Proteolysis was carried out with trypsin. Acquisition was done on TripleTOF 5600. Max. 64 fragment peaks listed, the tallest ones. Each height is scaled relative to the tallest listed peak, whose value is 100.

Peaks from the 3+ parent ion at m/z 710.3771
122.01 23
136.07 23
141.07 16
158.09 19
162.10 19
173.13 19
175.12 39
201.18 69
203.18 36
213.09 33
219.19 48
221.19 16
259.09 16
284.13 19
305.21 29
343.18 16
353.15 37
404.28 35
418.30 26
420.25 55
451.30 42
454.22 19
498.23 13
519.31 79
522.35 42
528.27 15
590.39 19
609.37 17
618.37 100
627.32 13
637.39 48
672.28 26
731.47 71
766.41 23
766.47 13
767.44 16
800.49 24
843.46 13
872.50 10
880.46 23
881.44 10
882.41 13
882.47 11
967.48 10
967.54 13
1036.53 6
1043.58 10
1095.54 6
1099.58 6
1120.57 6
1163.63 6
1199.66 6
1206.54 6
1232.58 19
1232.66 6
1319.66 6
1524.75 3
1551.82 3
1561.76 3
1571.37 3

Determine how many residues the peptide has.
Peptide length = 14 residues.

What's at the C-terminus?
Lysine, K.

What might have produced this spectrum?
[+304.2054]-DVVIC[+45.9877]PDASLEDAK[+304.2054], confident

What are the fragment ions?
tag ion 305.21
b1 420.25
b2 519.31
y2 522.35
a3 590.39
b3 618.37
y3 637.39
b4 731.47
y4 766.41
b5 880.46
b9-H2O 1232.58

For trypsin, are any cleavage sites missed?
No missed cleavages.

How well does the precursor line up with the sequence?
The m/z calculates to 710.3741, so the error is +4.2 ppm.

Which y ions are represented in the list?
y2, y3 and y4.

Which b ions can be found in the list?
b1, b2, b3, b4 and b5.